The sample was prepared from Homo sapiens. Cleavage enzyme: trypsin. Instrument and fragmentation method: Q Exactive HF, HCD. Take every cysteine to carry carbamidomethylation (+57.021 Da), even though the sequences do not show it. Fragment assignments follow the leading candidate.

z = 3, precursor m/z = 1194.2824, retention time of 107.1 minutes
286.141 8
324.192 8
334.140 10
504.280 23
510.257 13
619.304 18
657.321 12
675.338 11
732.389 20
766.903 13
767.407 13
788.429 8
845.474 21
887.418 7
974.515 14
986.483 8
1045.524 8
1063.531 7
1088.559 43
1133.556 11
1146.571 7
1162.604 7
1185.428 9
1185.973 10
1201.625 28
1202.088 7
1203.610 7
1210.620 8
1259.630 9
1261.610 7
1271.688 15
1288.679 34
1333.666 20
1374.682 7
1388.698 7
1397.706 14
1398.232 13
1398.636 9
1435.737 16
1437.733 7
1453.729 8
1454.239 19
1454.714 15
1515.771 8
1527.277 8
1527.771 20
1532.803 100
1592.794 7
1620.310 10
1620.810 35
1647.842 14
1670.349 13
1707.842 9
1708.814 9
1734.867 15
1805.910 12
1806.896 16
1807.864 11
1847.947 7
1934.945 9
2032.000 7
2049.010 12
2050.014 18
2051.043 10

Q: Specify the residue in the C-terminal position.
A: Arginine (R).

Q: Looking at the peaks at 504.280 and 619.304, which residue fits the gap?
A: Difference 115.024, in line with aspartate (D) (residue mass 115.027).

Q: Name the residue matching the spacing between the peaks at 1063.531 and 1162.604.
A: The distance between the peaks is 99.073, which fits the residue mass of valine (V), 99.068.

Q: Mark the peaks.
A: 504.280 = y4; 619.304 = y5; 732.389 = y6; 845.474 = y7; 974.515 = y8; 1088.559 = y9; 1201.625 = y10; 1288.679 = y11; 1435.737 = y12; 1532.803 = y13; 766.903 = y13²⁺; 1647.842 = y14; 1734.867 = y15; 1805.910 = y16; 1934.945 = y17; 1259.630 = y22²⁺; 1453.729 = y25²⁺; 1527.277 = y26²⁺; 1620.310 = y28²⁺; 675.338 = b6; 788.429 = b7; 1063.531 = b9; 1162.604 = b10; 2049.010 = b18; 1515.771 = y13-NH3; 1388.698 = y24-NH3²⁺; 324.192 = b3-H2O; 510.257 = b5-H2O; 657.321 = b6-H2O; 1045.524 = b9-H2O; 2032.000 = b18-NH3; 286.141 = int(VGE); 334.140 = int(GEF); 767.407 = y13²⁺ iso1; 1454.239 = y25²⁺ iso1; 1527.771 = y26²⁺ iso1; 1620.810 = y28²⁺ iso1; 2050.014 = b18 iso1

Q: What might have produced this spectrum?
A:
- ELVGEFLQFVQLDKEASDPFSLNELLDELSR	near certain

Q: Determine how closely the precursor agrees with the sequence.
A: From the calculated m/z, 1194.2734, an error of +7.5 ppm follows.

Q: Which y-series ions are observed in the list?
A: y4, y5, y6, y7, y8, y9, y10, y11, y12, y13, y14, y15, y16, y17, y22, y25, y26 and y28.

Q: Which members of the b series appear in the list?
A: b6, b7, b9, b10 and b18.

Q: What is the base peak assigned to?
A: m/z 1532.803, ion y13, the last 13 residues (PFSLNELLDELSR), charge 1+.